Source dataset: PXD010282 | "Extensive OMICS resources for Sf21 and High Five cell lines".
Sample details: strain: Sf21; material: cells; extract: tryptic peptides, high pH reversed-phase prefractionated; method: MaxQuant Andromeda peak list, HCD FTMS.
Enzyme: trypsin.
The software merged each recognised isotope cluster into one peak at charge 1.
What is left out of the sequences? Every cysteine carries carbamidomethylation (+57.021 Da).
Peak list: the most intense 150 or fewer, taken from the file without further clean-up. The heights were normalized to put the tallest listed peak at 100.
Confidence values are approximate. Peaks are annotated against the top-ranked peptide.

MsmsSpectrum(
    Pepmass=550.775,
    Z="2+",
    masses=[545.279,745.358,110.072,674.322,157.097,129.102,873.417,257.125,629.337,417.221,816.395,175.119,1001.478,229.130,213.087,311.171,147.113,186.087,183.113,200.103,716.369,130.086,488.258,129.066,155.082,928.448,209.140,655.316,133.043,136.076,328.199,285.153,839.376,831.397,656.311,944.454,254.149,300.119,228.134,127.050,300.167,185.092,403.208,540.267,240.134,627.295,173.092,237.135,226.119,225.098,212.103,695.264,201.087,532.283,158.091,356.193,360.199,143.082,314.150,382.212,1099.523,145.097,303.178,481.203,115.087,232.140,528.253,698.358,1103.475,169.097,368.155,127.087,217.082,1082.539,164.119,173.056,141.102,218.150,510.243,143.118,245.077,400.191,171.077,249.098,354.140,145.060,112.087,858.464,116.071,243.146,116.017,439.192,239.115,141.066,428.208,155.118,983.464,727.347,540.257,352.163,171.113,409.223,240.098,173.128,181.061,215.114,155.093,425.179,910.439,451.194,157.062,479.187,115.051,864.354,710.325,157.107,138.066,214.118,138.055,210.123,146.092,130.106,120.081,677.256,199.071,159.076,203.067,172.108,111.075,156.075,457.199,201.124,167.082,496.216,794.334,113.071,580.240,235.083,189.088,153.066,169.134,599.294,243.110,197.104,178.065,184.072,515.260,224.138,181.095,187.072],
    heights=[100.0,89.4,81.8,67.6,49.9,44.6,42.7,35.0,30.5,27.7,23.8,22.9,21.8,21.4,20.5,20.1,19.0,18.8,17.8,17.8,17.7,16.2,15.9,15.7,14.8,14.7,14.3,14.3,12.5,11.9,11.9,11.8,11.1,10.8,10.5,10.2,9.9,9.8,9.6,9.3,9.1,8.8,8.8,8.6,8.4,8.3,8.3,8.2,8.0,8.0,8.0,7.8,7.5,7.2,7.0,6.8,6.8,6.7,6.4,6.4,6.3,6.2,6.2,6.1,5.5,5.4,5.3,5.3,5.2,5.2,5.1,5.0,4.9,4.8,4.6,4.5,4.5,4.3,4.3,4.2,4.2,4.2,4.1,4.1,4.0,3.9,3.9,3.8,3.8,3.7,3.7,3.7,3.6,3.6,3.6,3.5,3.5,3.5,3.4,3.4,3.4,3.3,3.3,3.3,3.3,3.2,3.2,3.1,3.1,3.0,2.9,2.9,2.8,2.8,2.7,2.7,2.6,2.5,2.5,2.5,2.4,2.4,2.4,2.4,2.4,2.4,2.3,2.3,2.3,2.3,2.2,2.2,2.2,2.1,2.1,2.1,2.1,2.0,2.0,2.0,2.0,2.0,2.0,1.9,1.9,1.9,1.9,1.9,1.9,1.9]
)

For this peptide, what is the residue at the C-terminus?
R (arginine).

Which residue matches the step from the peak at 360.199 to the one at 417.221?
The gap amounts to 57.022; the matching residue is glycine (G) at residue mass 57.021.

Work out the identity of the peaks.
- 112.087: immonium R-NH3
- 115.051: int GG
- 115.087: int AA-CO
- 129.066: int GA
- 129.102: a2
- 130.106: a2 isotope
- 143.082: int AA
- 157.097: b2
- 157.107: y1-H2O
- 158.091: y1-NH3
- 159.076: int EG-CO
- 173.092: int AE-CO
- 175.119: y1
- 186.087: int GAG
- 187.072: int EG
- 200.103: int AGA
- 201.087: int AE
- 210.123: b3-H2O
- 215.114: y2-NH3
- 228.134: b3
- 232.140: y2
- 243.110: int GAGG
- 257.125: int GAGA
- 285.153: b4
- 303.178: y3
- 328.199: a5
- 356.193: b5
- 360.199: y4
- 400.191: y5-NH3
- 409.223: b6-H2O
- 417.221: y5
- 428.208: y11-H2O^2+
- 488.258: y6
- 528.253: y7-NH3
- 545.279: y7
- 656.311: y8-H2O
- 674.322: y8
- 727.347: y9-H2O
- 745.358: y9
- 816.395: y10
- 873.417: y11
- 944.454: y12
- 983.464: y13-H2O
- 1001.478: y13

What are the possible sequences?
VGAGAAEGAGGAGR (confident, 99%)

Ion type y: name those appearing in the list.
y1, y2, y3, y4, y5, y6, y7, y8, y9, y10, y11, y12 and y13.

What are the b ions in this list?
b2, b3, b4 and b5.

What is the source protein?
LOW QUALITY PROTEIN: tuberin-like (LOC126912562, A0A9R0E9I0, Spodoptera frugiperda), residues 1420 to 1433.

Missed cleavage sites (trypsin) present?
None present.